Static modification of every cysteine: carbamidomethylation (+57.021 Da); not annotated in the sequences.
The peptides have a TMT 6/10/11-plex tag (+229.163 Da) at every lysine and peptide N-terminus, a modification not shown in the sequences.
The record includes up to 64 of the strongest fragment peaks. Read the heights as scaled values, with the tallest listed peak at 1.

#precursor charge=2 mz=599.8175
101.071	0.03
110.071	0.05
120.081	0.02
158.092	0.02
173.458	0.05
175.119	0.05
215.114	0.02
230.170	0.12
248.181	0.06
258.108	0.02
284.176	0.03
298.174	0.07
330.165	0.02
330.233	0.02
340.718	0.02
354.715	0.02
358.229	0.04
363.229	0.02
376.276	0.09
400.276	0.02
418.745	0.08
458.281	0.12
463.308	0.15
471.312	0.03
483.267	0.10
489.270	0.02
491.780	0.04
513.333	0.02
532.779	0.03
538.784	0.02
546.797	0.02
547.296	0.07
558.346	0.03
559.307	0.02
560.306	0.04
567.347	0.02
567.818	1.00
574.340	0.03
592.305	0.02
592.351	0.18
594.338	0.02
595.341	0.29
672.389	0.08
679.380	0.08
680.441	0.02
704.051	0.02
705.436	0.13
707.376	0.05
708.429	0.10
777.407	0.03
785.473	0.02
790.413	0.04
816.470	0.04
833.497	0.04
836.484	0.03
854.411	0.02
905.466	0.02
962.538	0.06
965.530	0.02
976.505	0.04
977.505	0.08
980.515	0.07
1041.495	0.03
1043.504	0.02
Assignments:
101.071,imm. Q
120.081,imm. F
158.092,y1-NH3
175.119,y1
215.114,y2-NH3
230.170,cleaved tag
330.233,a1
358.229,b1
489.270,b2
560.306,b3
567.818,precursor-CH4SO++
679.380,a4
707.376,b4
777.407,y7-CH4SO
790.413,b5-CH4SO
854.411,b5
First choice: QMAFM[Oxidation]LGR - 90%
Monoisotopic mass: 1197.6201 Da; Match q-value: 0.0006; Species: Homo sapiens; Measured neutral mass: 1197.620 Da
Likely also present: LDHIQEQLESK, 3+, precursor 600.01. Ions: y1 376.276, b2 458.281, y2 463.308, y3 592.351, b3 595.341, y4 705.436, b4 708.429, y5 833.497, b5 836.484, y6 962.538, b6 965.530

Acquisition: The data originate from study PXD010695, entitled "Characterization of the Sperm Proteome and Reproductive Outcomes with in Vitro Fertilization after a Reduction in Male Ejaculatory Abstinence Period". The specimen is from Homo sapiens. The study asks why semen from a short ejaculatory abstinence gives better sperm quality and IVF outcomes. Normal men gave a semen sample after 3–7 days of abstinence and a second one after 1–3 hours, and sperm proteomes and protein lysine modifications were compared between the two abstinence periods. Sample details: material: sperm from semen; clinical group: normal. Proteins were digested with trypsin. Fragmentation by HCD; spectra measured on Orbitrap Fusion.